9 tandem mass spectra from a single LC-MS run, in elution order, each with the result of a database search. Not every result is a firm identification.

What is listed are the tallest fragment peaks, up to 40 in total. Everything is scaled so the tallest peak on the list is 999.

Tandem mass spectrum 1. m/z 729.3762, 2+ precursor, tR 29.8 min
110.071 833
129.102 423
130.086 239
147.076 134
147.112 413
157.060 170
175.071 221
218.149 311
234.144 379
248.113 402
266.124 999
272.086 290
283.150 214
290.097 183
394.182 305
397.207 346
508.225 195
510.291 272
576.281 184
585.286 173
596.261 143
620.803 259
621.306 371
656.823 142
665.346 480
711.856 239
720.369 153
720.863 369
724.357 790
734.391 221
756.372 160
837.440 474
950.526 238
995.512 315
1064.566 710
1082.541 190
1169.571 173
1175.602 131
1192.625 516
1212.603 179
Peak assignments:
110.07 → immonium H
129.10 → y1-H2O
130.09 → y1-NH3
147.11 → y1
621.31 → y12-NH3²⁺
656.82 → y13-NH3²⁺
665.35 → y13²⁺
720.37 → prec-H2O²⁺
720.86 → prec-NH3²⁺
Likeliest peptide: QASATMTALPHTTK
Match confidence: 0.60
Alternative assignments: MAC(cam)FFRRSIAAK [0.15]; something unlisted [0.25]
Another sequence also explains some of the peaks.
Another precursor seems to contribute: SSDSSGSQNVLYSK (2+, m/z 729.84): b2 175.07, y2 234.14, b3 290.10, y3 397.21, y4 510.29, y9 995.51, y10 1082.54

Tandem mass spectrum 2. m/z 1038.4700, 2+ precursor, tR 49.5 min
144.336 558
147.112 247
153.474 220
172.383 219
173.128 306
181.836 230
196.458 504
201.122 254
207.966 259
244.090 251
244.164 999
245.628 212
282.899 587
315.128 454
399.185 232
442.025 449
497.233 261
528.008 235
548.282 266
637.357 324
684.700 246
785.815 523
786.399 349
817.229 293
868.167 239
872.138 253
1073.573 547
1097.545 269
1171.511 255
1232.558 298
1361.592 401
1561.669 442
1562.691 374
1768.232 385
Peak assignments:
147.11 → y1
173.13 → a2
201.12 → b2
244.16 → y2
315.13 → int(DQA)
497.23 → b5-H2O
786.40 → y7
1232.56 → y11
1361.59 → y12
1561.67 → y14
Likeliest peptide: TVDQAAEESEETEDQAVPK
Match confidence: 0.90
Modified residues: none; Calculated monoisotopic mass: 2074.9179 Da; Explained intensity: 34%; Backbone bonds with an ion: 7 of 18; Taxon: Sparus aurata

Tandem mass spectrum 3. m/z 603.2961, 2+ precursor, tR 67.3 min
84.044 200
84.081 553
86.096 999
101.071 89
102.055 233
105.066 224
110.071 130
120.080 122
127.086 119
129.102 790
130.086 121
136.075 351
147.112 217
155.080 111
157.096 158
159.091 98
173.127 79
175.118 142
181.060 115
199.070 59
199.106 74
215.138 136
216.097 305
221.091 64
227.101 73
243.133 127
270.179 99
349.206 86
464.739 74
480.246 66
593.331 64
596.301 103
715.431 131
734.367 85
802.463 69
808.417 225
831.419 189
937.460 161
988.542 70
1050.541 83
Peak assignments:
84.04 → immonium E-H2O
84.08 → immonium K-NH3
102.06 → immonium E
120.08 → immonium F
129.10 → y1-H2O
130.09 → y1-NH3
136.08 → immonium Y
147.11 → y1
221.09 → b2
464.74 → y8²⁺
734.37 → y6
831.42 → y7
Likeliest peptide: YGGPPPEDVFK
Match confidence: 0.99
Modified residues: none; Calculated monoisotopic mass: 1204.5764 Da; Explained intensity: 42%; Backbone bonds with an ion: 5 of 10; Taxon: Sparus aurata

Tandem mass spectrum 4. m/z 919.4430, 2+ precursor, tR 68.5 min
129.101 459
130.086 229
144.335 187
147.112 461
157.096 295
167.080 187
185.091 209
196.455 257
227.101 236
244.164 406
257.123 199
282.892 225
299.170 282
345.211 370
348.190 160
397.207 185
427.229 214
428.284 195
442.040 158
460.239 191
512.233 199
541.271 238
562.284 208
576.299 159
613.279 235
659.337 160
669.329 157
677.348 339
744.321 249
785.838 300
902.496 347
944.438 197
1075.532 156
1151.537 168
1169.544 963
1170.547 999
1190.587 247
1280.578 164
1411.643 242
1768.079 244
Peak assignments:
129.10 → y1-H2O
130.09 → y1-NH3
147.11 → y1
299.17 → b3
397.21 → y3
427.23 → b4
512.23 → y4
541.27 → b5
613.28 → y5
669.33 → b6
744.32 → y6
944.44 → y8
1151.54 → y10-H2O
1169.54 → y10
1170.55 → y10 isotope
1280.58 → y11-NH3
1411.64 → y12
Likeliest peptide: LGQQNQPQSLMTDYSK
Match confidence: 0.99
Modified residues: none; Calculated monoisotopic mass: 1836.8676 Da; Explained intensity: 51%; Backbone bonds with an ion: 10 of 15; Taxon: Sparus aurata

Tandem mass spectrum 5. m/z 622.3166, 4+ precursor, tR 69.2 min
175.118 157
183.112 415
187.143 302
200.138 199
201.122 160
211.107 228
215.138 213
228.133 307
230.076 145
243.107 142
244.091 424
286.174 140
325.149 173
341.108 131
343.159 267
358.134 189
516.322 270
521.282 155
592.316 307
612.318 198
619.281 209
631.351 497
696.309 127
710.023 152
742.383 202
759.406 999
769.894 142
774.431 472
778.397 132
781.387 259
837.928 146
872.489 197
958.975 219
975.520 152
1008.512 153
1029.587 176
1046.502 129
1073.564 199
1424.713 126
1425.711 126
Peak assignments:
183.11 → int(SL-H2O)
200.14 → a2
201.12 → int(SL)
211.11 → b2-NH3
228.13 → b2
230.08 → int(ND)
243.11 → int(NQ)
244.09 → int(DQ)
325.15 → b3-H2O
343.16 → b3
358.13 → int(NDQ)
516.32 → y4
631.35 → y5
742.38 → y6-NH3
759.41 → y6
781.39 → y13²⁺
837.93 → y14²⁺
872.49 → y7
958.98 → y16²⁺
1008.51 → y17²⁺
1073.56 → y9
1424.71 → y12
1425.71 → y12 isotope
Likeliest peptide: LNDQVNQLHSTYNSLQDNVRK
Match confidence: 0.99
Modified residues: none; Calculated monoisotopic mass: 2485.2310 Da; Explained intensity: 65%; Backbone bonds with an ion: 12 of 20; Taxon: Sparus aurata

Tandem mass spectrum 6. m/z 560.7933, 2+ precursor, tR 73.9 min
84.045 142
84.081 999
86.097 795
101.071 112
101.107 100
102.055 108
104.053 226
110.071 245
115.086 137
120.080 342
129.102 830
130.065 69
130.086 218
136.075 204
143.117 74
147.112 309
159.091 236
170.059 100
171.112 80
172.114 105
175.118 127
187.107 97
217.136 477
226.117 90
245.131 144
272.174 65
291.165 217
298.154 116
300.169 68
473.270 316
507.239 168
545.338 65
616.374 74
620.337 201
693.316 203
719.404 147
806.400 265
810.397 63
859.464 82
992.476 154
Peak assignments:
84.08 → immonium K-NH3
86.10 → immonium L/I
101.11 → a1
129.10 → y1-H2O
130.09 → y1-NH3
147.11 → y1
159.09 → immonium W
291.17 → y3
298.15 → b2-NH3
507.24 → y5
693.32 → y6
806.40 → y7
992.48 → y8
Likeliest peptide: KWLWTDGSK
Match confidence: 0.99
Modified residues: none; Calculated monoisotopic mass: 1119.5713 Da; Explained intensity: 54%; Backbone bonds with an ion: 6 of 8; Taxon: Sparus aurata

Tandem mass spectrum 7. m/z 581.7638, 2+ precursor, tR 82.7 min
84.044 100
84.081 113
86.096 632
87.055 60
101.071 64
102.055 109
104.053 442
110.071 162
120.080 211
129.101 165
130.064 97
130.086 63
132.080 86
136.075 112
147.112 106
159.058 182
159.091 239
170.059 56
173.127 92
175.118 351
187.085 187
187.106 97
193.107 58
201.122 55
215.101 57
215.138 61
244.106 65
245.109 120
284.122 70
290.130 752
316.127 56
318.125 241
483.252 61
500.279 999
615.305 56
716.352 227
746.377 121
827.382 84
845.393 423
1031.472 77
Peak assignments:
84.04 → immonium E-H2O
86.10 → immonium L/I
102.06 → immonium E
104.05 → immonium M
159.09 → immonium W
175.12 → y1
290.13 → a2
316.13 → int(WE)
318.13 → b2
483.25 → y4-NH3
500.28 → y4
615.31 → y5
716.35 → y6
827.38 → y7-H2O
845.39 → y7
1031.47 → y8
Likeliest peptide: MWETDPLDR
Match confidence: 0.99
Modified residues: none; Calculated monoisotopic mass: 1161.5125 Da; Explained intensity: 66%; Backbone bonds with an ion: 6 of 8; Taxon: Sparus aurata

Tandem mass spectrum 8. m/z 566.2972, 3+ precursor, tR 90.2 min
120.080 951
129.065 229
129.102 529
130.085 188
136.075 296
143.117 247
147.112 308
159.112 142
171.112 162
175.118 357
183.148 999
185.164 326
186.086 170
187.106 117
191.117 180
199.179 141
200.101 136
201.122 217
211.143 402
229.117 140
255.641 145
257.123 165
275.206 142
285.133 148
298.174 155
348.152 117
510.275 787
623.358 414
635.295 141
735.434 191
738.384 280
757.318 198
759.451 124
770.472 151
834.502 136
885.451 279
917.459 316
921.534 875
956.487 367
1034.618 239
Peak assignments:
120.08 → immonium F
129.07 → b2
175.12 → y1
255.64 → y4²⁺
257.12 → b3
510.28 → y4
623.36 → y5
738.38 → y6
885.45 → y7
956.49 → y8
Likeliest peptide: AGQQGLSVAFDLPTHR
Match confidence: 0.99
Modified residues: none; Calculated monoisotopic mass: 1695.8693 Da; Explained intensity: 34%; Backbone bonds with an ion: 8 of 15; Taxon: Sparus aurata

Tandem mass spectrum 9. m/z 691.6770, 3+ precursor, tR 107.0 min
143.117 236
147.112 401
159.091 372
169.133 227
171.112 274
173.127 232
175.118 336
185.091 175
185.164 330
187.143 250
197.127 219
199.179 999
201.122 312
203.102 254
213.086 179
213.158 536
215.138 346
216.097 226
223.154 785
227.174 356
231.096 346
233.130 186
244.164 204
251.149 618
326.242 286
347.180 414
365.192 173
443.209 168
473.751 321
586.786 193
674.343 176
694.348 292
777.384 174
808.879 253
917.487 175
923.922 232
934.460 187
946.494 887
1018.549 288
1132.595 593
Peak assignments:
199.18 → a2
227.17 → b2
586.79 → y10²⁺
674.34 → y6
808.88 → y14²⁺
923.92 → y16²⁺
934.46 → y8
Likeliest peptide: ILTETEVDTHLM(ox)ALAERD
Match confidence: 0.90
Modified residues: oxidation on M12; Calculated monoisotopic mass: 2072.0096 Da; Explained intensity: 18%; Backbone bonds with an ion: 5 of 17; Taxon: Sparus aurata

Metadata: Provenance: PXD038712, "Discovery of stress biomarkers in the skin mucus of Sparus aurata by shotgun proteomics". The sample material stems from Sparus aurata. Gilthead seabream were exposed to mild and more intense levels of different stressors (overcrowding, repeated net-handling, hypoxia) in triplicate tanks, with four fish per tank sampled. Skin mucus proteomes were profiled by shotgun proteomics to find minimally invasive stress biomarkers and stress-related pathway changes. Conditions of this sample: material: skin mucus; treatment: hypoxia. The enzyme used for digestion was trypsin. Instrument = Q Exactive.